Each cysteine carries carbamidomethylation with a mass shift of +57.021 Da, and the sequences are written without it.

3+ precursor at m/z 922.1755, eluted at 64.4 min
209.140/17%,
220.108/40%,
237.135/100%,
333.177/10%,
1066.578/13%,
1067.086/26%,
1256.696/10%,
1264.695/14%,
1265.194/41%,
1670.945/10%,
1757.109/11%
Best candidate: VHPSLVPLDHPLAQAGGALNALFIEGK (prob. 0.60); other (prob. 0.40)
Peak annotations: 209.14 = a_2, 237.14 = b_2, 333.18 = y_3, 1066.58 = y_21 2+, 1067.09 = y_21 2+ iso1, 1264.70 = y_25 2+, 1265.19 = y_25 2+ iso1

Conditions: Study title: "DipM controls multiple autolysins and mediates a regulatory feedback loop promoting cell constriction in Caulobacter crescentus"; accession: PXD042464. The sample analysed here came from Caulobacter vibrioides. Recorded for this sample: strain: NA1000 derivative; material: cells; extract: anti-FLAG co-immunoprecipitation after formaldehyde crosslinking. The digesting enzyme was trypsin. Instrument and fragmentation method: Q Exactive Plus, HCD.